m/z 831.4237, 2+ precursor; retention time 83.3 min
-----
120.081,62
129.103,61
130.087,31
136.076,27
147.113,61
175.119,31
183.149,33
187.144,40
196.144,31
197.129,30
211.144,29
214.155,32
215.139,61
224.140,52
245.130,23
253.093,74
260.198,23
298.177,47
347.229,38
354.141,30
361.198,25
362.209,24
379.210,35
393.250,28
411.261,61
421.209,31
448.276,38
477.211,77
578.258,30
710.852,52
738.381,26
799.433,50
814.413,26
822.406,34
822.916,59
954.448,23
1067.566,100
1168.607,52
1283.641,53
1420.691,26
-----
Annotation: 120.081 -> Imm-F; 129.103 -> y1-18; 130.087 -> y1-17; 147.113 -> y1; 187.144 -> int. LT-28; 197.129 -> int. LT-18; 214.155 -> a2; 215.139 -> int. LT; 224.140 -> b2-18; 245.130 -> int. PF; 253.093 -> int. HD; 260.198 -> y2; 347.229 -> y3; 354.141 -> int. HDT; 361.198 -> b3-18; 379.210 -> b3; 448.276 -> y4; 477.211 -> b4-17; 578.258 -> b5-17; 710.852 -> y12^2; 822.916 -> p-17^2; 1067.566 -> y9; 1168.607 -> y10; 1283.641 -> y11; 1420.691 -> y12
Peptide candidates:
#1 QLHDTPFMMLTSLK	very strong, 99%
Formula: C74H120N18O21S2
Monoisotopic mass: 1660.8317 Da
Error: +0.7 ppm
Explained intensity: 70%
Cleavages seen: 8 of 13
Protein match: Response regulator CheY4 (cheY4, Q1D8X2)
Residues: 73-86
Protein's organism: Myxococcus xanthus
Neutral mass: 1660.833 Da

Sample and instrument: Taxon: Myxococcus xanthus DK 1622. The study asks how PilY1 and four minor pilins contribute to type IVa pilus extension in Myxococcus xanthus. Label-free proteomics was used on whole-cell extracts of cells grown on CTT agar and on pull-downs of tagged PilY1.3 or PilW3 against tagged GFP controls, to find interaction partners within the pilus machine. Sample conditions: strain: DK1622 derivative. Enzyme: trypsin. Spectra from Q Exactive.